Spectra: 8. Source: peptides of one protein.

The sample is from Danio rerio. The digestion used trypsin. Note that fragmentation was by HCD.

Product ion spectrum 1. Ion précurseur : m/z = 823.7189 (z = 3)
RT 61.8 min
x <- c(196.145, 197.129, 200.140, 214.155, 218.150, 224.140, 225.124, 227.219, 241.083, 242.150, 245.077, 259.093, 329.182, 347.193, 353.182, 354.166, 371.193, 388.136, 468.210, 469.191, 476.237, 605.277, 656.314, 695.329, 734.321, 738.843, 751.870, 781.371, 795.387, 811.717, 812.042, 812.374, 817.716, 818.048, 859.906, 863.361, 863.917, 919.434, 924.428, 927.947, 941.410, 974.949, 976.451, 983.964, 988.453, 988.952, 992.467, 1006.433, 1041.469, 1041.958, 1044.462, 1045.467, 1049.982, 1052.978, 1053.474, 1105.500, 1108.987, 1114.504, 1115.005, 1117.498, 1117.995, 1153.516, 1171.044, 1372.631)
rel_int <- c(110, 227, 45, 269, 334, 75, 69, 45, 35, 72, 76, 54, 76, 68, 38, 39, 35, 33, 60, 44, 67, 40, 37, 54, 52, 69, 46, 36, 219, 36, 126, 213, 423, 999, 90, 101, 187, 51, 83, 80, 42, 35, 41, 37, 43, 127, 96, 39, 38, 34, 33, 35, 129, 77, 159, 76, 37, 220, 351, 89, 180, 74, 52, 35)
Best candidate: QLEDEQHSLREQLEEEEEAK, 0.99
Assigned peaks: 218.150 y2, 347.193 y3, 476.237 y4, 605.277 y5, 734.321 y6, 863.361 y7, 976.451 y8, 695.329 y11^2+, 751.870 y12^2+, 795.387 y13^2+, 863.917 y14^2+, 927.947 y15^2+, 992.467 y16^2+, 1049.982 y17^2+, 1114.504 y18^2+, 1171.044 y19^2+, 242.150 b2, 371.193 b3, 200.140 y2-H2O, 329.182 y3-H2O, 1372.631 y11-NH3, 919.434 y15-NH3^2+, 1041.469 y17-NH3^2+, 1105.500 y18-H2O^2+, 224.140 b2-H2O, 225.124 b2-NH3, 353.182 b3-H2O, 354.166 b3-NH3, 468.210 b4-H2O, 469.191 b4-NH3, 738.843 b12-NH3^2+, 859.906 b14-NH3^2+, 924.428 b15-NH3^2+, 988.453 b16-H2O^2+, 988.952 b16-NH3^2+, 1052.978 b17-H2O^2+, 1053.474 b17-NH3^2+, 1117.498 b18-H2O^2+, 1117.995 b18-NH3^2+, 1153.516 b19-NH3^2+, 214.155 a2, 817.716 p-H2O^3+, 818.048 p-NH3^3+, 241.083 internal EE-H2O, 245.077 internal ED, 259.093 internal EE, 388.136 internal EEE, 1115.005 y18^2+ M+1

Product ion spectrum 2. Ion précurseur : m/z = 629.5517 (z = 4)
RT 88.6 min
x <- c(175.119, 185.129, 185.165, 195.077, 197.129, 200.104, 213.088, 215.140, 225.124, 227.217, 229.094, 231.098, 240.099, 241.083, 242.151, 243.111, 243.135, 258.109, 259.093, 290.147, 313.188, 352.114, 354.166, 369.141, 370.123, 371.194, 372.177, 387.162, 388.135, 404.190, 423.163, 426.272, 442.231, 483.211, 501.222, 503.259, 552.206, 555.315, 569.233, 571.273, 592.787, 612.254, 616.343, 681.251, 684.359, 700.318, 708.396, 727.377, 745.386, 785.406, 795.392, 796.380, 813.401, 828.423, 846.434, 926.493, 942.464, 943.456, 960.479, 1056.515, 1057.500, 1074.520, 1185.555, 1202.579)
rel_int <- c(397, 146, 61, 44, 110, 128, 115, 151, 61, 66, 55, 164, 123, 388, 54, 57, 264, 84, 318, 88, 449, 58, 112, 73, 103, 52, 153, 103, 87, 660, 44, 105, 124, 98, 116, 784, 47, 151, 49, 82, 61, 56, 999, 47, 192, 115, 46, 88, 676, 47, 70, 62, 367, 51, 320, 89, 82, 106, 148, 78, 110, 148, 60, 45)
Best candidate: IAQLEEELEEEQNNTELVNDR, 0.99
Assigned peaks: 175.119 y1, 290.147 y2, 404.190 y3, 503.259 y4, 616.343 y5, 745.386 y6, 846.434 y7, 960.479 y8, 1074.520 y9, 1202.579 y10, 185.129 b2, 313.188 b3, 426.272 b4, 555.315 b5, 684.359 b6, 813.401 b7, 926.493 b8, 387.162 y3-NH3, 727.377 y6-H2O, 828.423 y7-H2O, 942.464 y8-H2O, 943.456 y8-NH3, 1056.515 y9-H2O, 1057.500 y9-NH3, 1185.555 y10-NH3, 592.787 y10-H2O^2+, 795.392 b7-H2O, 796.380 b7-NH3, 785.406 a7, 200.104 internal AQ, 213.088 internal TE-H2O, 215.140 internal LE-CO, 225.124 internal LE-H2O, 229.094 internal NN, 231.098 internal TE, 240.099 internal EQ-H2O, 241.083 internal EE-H2O, 242.151 internal QL, 243.111 internal QN, 243.135 internal LE, 258.109 internal EQ, 259.093 internal EE, 354.166 internal LEE-H2O, 370.123 internal EEE-H2O, 371.194 internal QLE, 372.177 internal LEE, 388.135 internal EEE, 442.231 internal AQLE, 501.222 internal LEEE

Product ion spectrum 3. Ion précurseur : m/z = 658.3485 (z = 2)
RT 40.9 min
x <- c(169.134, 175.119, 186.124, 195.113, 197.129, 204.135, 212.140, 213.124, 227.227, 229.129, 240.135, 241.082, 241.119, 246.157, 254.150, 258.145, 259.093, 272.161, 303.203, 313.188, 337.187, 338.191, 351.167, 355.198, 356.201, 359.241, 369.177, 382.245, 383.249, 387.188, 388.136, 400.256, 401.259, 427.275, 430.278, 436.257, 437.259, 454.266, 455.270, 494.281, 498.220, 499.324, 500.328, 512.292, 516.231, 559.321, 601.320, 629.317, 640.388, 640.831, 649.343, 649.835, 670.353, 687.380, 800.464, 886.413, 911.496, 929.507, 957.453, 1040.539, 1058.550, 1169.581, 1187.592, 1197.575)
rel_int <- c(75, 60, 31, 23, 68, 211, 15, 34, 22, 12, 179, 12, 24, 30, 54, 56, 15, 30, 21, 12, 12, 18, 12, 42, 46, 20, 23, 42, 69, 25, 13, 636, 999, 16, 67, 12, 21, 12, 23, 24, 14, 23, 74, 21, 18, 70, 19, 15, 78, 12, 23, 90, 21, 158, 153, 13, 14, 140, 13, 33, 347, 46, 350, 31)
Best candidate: KEEELQEALAR, 0.99
Assigned peaks: 175.119 y1, 246.157 y2, 359.241 y3, 430.278 y4, 559.321 y5, 687.380 y6, 800.464 y7, 929.507 y8, 1058.550 y9, 1187.592 y10, 258.145 b2, 387.188 b3, 516.231 b4, 629.317 b5, 886.413 b7, 957.453 b8, 229.129 y2-NH3, 670.353 y6-NH3, 911.496 y8-H2O, 1040.539 y9-H2O, 1169.581 y10-H2O, 240.135 b2-H2O, 241.119 b2-NH3, 369.177 b3-H2O, 498.220 b4-H2O, 601.320 a5, 649.343 p-H2O^2+, 649.835 p-NH3^2+, 241.082 internal EE-H2O, 259.093 internal EE, 388.136 internal EEE

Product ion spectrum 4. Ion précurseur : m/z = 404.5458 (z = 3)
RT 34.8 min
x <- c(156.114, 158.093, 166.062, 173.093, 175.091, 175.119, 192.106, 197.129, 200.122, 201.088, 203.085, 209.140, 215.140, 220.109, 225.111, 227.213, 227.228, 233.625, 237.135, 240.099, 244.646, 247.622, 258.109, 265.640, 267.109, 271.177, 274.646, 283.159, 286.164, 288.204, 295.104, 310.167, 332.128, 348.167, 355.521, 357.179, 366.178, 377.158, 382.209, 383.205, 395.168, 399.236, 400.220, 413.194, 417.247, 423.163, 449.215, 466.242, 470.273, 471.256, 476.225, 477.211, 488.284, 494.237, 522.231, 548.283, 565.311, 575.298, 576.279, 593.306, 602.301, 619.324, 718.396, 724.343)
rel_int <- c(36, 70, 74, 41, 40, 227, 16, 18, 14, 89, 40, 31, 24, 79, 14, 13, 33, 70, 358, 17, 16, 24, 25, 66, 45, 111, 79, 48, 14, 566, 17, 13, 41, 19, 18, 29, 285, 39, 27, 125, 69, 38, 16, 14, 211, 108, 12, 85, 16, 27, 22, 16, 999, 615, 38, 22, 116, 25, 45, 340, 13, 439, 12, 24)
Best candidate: VHEQVMAEIR, 0.99
Assigned peaks: 175.119 y1, 288.204 y2, 417.247 y3, 488.284 y4, 244.646 y4^2+, 619.324 y5, 310.167 y5^2+, 718.396 y6, 237.135 b2, 366.178 b3, 494.237 b4, 247.622 b4^2+, 593.306 b5, 724.343 b6, 158.093 y1-NH3, 271.177 y2-NH3, 399.236 y3-H2O, 400.220 y3-NH3, 200.122 y3-H2O^2+, 470.273 y4-H2O, 471.256 y4-NH3, 602.301 y5-NH3, 348.167 b3-H2O, 476.225 b4-H2O, 477.211 b4-NH3, 575.298 b5-H2O, 576.279 b5-NH3, 209.140 a2, 466.242 a4, 565.311 a5, 173.093 internal AE-CO, 175.091 internal MA-CO, 201.088 internal AE, 203.085 internal MA, 240.099 internal EQ-H2O, 258.109 internal EQ, 267.109 internal HE, 332.128 internal MAE, 357.179 internal EQV, 377.158 internal HEQ-H2O, 395.168 internal HEQ

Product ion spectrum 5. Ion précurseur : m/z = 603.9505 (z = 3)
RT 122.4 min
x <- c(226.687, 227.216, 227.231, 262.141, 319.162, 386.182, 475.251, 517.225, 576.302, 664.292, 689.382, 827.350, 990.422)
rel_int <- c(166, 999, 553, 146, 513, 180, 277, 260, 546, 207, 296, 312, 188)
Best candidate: TFHMFYYMLTGVGDK, 0.99
Assigned peaks: 262.141 y2, 319.162 y3, 475.251 y5, 576.302 y6, 689.382 y7, 386.182 b3, 517.225 b4, 664.292 b5, 827.350 b6, 990.422 b7

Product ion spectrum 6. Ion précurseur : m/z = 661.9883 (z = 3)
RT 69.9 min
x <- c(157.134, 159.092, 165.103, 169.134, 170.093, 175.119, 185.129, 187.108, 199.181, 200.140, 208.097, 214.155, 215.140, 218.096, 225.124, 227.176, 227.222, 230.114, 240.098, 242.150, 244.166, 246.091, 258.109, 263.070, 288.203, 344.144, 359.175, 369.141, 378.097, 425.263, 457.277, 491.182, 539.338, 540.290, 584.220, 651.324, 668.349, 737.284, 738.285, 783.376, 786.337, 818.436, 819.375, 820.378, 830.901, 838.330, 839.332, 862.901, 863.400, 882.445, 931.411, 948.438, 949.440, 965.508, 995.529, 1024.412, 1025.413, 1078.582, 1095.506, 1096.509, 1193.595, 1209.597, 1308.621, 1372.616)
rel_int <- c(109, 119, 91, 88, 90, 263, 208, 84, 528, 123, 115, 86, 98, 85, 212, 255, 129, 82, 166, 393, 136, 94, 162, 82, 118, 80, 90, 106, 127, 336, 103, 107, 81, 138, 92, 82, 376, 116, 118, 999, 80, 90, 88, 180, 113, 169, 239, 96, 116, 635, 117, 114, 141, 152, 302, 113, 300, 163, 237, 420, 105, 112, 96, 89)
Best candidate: LQQELDDM(+15.99)LVDQDHLR, 0.99
Assigned peaks: 175.119 y1, 288.203 y2, 425.263 y3, 540.290 y4, 668.349 y5, 783.376 y6, 882.445 y7, 995.529 y8, 1372.616 y11, 242.150 b2, 651.324 y5-NH3, 1193.595 y10-CH4SO, 1308.621 y11-CH4SO, 862.901 y14-H2O^2+, 863.400 y14-NH3^2+, 225.124 b2-NH3, 214.155 a2, 344.144 internal LDD, 378.097 internal DDM(+15.99), 491.182 internal LDDM(+15.99)

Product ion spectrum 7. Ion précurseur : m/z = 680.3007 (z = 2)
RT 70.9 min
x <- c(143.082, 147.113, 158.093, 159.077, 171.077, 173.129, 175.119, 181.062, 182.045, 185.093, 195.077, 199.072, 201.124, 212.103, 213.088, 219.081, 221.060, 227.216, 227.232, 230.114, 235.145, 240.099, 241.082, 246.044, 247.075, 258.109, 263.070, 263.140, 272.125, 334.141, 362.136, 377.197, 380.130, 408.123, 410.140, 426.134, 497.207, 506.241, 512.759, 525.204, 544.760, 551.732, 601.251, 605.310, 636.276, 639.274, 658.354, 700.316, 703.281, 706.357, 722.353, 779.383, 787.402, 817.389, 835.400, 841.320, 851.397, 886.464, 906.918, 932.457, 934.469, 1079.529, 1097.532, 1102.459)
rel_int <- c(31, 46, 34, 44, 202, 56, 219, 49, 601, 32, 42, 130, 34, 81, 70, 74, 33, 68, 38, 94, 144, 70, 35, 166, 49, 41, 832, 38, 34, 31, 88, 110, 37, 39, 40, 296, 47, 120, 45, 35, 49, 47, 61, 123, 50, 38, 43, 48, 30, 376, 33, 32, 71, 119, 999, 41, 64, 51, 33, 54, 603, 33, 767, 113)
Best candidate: DM(+15.99)YVETVEAMR, 0.99
Assigned peaks: 175.119 y1, 377.197 y3, 506.241 y4, 605.310 y5, 706.357 y6, 835.400 y7, 934.469 y8, 1097.532 y9, 263.070 b2, 426.134 b3, 525.204 b4, 158.093 y1-NH3, 817.389 y7-H2O, 1079.529 y9-H2O, 199.072 b2-CH4SO, 362.136 b3-CH4SO, 408.123 b3-H2O, 497.207 a4, 173.129 internal TV-CO, 201.124 internal TV, 235.145 internal YV-CO, 263.140 internal YV

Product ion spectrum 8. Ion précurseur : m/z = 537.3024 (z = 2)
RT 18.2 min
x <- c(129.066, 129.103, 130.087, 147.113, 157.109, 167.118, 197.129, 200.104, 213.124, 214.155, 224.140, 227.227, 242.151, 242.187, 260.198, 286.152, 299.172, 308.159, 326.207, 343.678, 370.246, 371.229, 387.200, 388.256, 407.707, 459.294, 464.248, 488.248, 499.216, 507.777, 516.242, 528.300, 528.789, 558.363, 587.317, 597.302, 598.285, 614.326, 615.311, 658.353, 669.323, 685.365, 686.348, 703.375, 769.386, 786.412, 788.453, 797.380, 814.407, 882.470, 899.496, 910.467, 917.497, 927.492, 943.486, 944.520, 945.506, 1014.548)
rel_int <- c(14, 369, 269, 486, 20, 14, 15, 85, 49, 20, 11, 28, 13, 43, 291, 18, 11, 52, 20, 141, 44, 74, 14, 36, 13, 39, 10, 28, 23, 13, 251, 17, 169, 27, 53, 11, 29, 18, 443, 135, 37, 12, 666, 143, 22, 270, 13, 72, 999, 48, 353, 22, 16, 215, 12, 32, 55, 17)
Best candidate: RETEVAQLK, 0.99
Assigned peaks: 147.113 y1, 260.198 y2, 388.256 y3, 459.294 y4, 558.363 y5, 788.453 y7, 917.497 y8, 286.152 b2, 387.200 b3, 516.242 b4, 615.311 b5, 308.159 b5^2+, 686.348 b6, 343.678 b6^2+, 814.407 b7, 407.707 b7^2+, 927.492 b8, 464.248 b8^2+, 129.103 y1-H2O, 130.087 y1-NH3, 242.187 y2-H2O, 370.246 y3-H2O, 371.229 y3-NH3, 499.216 b4-NH3, 597.302 b5-H2O, 598.285 b5-NH3, 669.323 b6-NH3, 797.380 b7-NH3, 910.467 b8-NH3, 488.248 a4, 587.317 a5, 658.353 a6, 786.412 a7, 899.496 a8, 528.300 p-H2O^2+, 528.789 p-NH3^2+, 200.104 internal AQ, 214.155 internal QL-CO, 242.151 internal QL, 299.172 internal VAQ

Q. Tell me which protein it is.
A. Myosin-9 isoform X1 (myh9b, A0AC58J082).